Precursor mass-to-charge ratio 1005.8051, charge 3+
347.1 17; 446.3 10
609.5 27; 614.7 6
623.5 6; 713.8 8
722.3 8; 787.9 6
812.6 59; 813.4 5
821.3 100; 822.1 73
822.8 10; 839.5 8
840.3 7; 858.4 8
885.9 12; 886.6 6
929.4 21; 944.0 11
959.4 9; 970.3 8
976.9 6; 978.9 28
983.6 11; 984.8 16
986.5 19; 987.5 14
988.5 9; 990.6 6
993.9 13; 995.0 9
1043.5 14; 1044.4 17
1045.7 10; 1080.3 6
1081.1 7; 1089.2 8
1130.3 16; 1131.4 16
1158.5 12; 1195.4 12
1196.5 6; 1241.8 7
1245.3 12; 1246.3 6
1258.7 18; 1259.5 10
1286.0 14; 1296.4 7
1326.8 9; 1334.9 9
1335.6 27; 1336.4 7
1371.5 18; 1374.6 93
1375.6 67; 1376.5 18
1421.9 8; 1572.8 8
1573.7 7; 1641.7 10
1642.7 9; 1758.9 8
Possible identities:
  [TMT6plex]-IIDESAADNSEPTGQQSGM[Oxidation]TEYVATR 99%
Chemical formula: C121[13C]4H200N33[15N]O50S | Precursor mass error: -1.4 ppm | Matched intensity: 55%
Annotation:
347.1 17 <y3>; 446.3 10 <y4>
609.5 27 <y5>; 614.7 6 <unassigned>
623.5 6 <unassigned>; 713.8 8 <unassigned>
722.3 8 <y13^2>; 787.9 6 <unassigned>
812.6 59 <unassigned>; 813.4 5 <unassigned>
821.3 100 <y15^2>; 822.1 73 <unassigned>
822.8 10 <unassigned>; 839.5 8 <y7>
840.3 7 <unassigned>; 858.4 8 <b6>
885.9 12 <y16^2>; 886.6 6 <unassigned>
929.4 21 <b7 or y17^2>; 944.0 11 <unassigned>
959.4 9 <unassigned>; 970.3 8 <unassigned>
976.9 6 <unassigned>; 978.9 28 <unassigned>
983.6 11 <unassigned>; 984.8 16 <unassigned>
986.5 19 <y18^2 or y8>; 987.5 14 <unassigned>
988.5 9 <unassigned>; 990.6 6 <unassigned>
993.9 13 <unassigned>; 995.0 9 <unassigned>
1043.5 14 <y9>; 1044.4 17 <b8>
1045.7 10 <unassigned>; 1080.3 6 <unassigned>
1081.1 7 <unassigned>; 1089.2 8 <b19^2>
1130.3 16 <y10>; 1131.4 16 <unassigned>
1158.5 12 <b9 or y22^2>; 1195.4 12 <unassigned>
1196.5 6 <unassigned>; 1241.8 7 <unassigned>
1245.3 12 <b10>; 1246.3 6 <b10 M+1>
1258.7 18 <y11>; 1259.5 10 <y11 M+1>
1286.0 14 <b22^2>; 1296.4 7 <unassigned>
1326.8 9 <unassigned>; 1334.9 9 <unassigned>
1335.6 27 <b23^2>; 1336.4 7 <unassigned>
1371.5 18 <unassigned>; 1374.6 93 <b11>
1375.6 67 <b11 M+1>; 1376.5 18 <unassigned>
1421.9 8 <unassigned>; 1572.8 8 <b13>
1573.7 7 <b13 M+1>; 1641.7 10 <y15>
1642.7 9 <y15 M+1>; 1758.9 8 <unassigned>

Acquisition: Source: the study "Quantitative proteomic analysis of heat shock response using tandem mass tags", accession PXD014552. The sample was sourced from Saccharomyces cerevisiae. Yeast proteome changes during the heat shock response were quantified with TMT 2-plex labelling to assess the precision of peptide-level quantitation using multinotch MS3. Each labelled mix combines two conditions, was fractionated by basic-pH reversed-phase chromatography, and was analysed as a series of fractions; three such experiments were run. Experimental condition: run type: fraction series; method: TMT 2-plex, multinotch SPS-MS3, Orbitrap Fusion; fraction: super-fraction 2. Fragment m/z values are accurate only to about 0.5.